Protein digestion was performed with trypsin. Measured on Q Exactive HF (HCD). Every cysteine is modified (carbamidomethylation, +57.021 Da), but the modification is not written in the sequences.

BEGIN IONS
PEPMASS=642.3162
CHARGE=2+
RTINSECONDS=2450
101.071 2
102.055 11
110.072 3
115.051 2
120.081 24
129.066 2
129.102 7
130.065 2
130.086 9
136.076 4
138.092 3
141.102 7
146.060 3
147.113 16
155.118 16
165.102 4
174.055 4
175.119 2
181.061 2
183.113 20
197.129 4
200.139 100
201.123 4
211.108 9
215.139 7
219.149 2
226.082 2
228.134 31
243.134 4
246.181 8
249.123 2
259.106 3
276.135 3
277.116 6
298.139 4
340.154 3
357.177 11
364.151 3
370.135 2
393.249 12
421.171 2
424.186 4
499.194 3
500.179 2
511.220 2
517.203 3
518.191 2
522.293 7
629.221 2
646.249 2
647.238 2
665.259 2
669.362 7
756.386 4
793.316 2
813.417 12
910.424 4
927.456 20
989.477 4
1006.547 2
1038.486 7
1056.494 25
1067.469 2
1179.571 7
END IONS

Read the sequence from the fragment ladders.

The neutral mass calculated from the precursor m/z 642.3162 and charge 2+ is 1282.618 Da.

y series from the C-terminal end, starting value H2O + H+ (19.018):
y1 147.113: +128.095 = K
y2 246.181: +99.068 = V
y3 393.249: +147.068 = F
y4 522.293: +129.044 = E
y5 669.362: +147.069 = F
y6 756.386: +87.024 = S
y7 813.417: +57.031 = G
y8 927.456: +114.039 = N
y9 1056.494: +129.038 = E
Beyond the last y ion, up to the whole peptide (MH+): 227.13 = a gap that fits A + R, or L/I + N, or Q + V (order open)

Take a proton (1.007) as the start and read the b series from the N-terminus:
b2 228.134: +227.127 = a gap that fits A + R, or L/I + N, or Q + V (order open)
b3 357.177: +129.043 = E

Result: <227.127>ENGSFEFVK, incomplete where a mass is shown.

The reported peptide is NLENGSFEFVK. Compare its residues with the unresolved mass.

227.127: NL, 227.127 by calculation
Total: 1282.619 Da calculated, 1282.618 Da from the precursor.

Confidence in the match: 99%
Fragment ions: [(102.055, "E immonium"), (120.081, "F immonium"), (129.102, "y1-H2O"), (130.086, "y1-NH3"), (147.113, "y1"), (200.139, "a2"), (211.108, "b2-NH3"), (215.139, "internal-LE-CO"), (228.134, "b2"), (243.134, "internal-LE"), (246.181, "y2"), (249.123, "internal-FE-CO"), (259.106, "internal-NGS"), (277.116, "internal-FE"), (340.154, "b3-NH3"), (357.177, "b3"), (364.151, "internal-SFE"), (393.249, "y3"), (421.171, "internal-GSFE"), (424.186, "internal-FEF"), (511.220, "b5-NH3"), (522.293, "y4"), (669.362, "y5"), (756.386, "y6"), (813.417, "y7"), (910.424, "y8-NH3"), (927.456, "y8"), (1038.486, "y9-H2O"), (1056.494, "y9")]